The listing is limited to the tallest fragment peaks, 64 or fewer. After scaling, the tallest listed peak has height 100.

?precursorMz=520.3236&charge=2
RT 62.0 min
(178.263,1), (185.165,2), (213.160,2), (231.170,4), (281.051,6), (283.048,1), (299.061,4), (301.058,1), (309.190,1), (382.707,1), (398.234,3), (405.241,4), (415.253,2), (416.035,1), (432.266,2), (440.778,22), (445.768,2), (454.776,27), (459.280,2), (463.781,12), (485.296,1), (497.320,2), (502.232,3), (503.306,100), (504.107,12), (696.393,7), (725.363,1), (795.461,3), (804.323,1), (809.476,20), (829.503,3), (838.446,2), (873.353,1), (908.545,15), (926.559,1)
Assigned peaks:
231.170 → y2 +VL
829.503 → y7
415.253 → y7^2
926.559 → y8 +P
463.781 → y8^2
696.393 → b6
809.476 → b7 +L
405.241 → b7^2
908.545 → b8 +V
454.776 → b8^2
213.160 → y2-H2O
445.768 → b8-H2O^2
First choice: LPEKEVLVL
Estimated confidence: likely, 80%
Alternatives: LIKPEDIVL [unlikely, 15%]
More than one sequence is compatible with the scan.
Measured neutral mass: 1038.633 Da

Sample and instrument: This sample is of Homo sapiens origin. Experimental condition: material: brain tumor tissue; clinical group: medulloblastoma; extract: HLA class I immunoprecipitation (W6/32). No enzymatic digestion preceded the measurement of these peptides. Recorded with CID fragmentation (instrument: Orbitrap Fusion Lumos).